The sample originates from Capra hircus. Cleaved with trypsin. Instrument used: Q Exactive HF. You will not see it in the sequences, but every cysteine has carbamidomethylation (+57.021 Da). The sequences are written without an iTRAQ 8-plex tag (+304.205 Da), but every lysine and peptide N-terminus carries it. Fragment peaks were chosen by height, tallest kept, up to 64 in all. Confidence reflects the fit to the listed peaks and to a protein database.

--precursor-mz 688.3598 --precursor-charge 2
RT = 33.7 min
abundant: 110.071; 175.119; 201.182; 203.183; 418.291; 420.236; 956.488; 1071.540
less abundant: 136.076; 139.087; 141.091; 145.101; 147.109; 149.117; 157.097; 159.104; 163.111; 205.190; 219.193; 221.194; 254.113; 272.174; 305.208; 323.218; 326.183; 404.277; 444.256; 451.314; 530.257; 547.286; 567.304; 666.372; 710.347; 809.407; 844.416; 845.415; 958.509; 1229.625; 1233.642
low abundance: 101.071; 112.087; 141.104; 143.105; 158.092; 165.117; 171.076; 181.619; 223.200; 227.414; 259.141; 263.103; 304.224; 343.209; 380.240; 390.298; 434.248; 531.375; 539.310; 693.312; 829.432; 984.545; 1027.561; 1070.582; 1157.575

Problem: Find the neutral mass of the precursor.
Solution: Taking the proton mass 1.00728 off the m/z and then multiplying by 2 gives 1374.705 Da.

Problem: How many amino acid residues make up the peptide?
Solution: 9 residues.

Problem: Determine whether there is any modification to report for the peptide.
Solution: No modifications to list.

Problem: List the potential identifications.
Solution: DFVYPSSTR
Est. probability: 98%

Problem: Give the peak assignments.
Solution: imm(R-NH3) at 112.087, imm(Y) at 136.076, y(1)-NH3 at 158.092, y(1) at 175.119, y(2)-NH3 at 259.141, whole tag at 305.208, b(1) at 420.236, y(5)-NH3 at 530.257, a(2) at 539.310, y(5) at 547.286, b(2) at 567.304, b(3) at 666.372, y(6)-NH3 at 693.312, y(6) at 710.347, y(7) at 809.407, b(4) at 829.432, y(8) at 956.488

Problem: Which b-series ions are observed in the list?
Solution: b1, b2, b3 and b4.

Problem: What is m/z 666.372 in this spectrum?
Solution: m/z 666.372: b(3), the first 3 residues (DFV), charge 1+.